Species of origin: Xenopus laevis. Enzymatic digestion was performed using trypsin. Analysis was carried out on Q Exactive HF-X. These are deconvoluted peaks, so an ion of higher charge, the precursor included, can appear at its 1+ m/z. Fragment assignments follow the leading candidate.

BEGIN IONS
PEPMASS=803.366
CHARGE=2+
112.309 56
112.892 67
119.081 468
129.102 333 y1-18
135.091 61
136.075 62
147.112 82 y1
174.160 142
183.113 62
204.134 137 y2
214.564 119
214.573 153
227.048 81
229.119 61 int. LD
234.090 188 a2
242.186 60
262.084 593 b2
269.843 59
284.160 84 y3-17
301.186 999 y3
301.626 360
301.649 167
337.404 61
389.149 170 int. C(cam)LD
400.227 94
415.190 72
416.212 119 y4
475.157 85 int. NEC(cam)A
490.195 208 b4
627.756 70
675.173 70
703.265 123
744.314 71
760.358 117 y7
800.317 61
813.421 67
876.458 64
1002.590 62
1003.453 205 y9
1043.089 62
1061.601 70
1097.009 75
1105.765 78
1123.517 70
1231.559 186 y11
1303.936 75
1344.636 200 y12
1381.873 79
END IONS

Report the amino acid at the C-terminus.
K (lysine).

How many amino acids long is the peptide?
14 residues in total.

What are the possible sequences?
{"TC(cam)LDINEC(cam)ALDPGK": "secure"}

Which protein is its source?
Fibrillin-1 (fbn1.L, A0A1L8H0J8), residues 1986 to 1999; the same sequence is also encoded elsewhere (other genes: 1).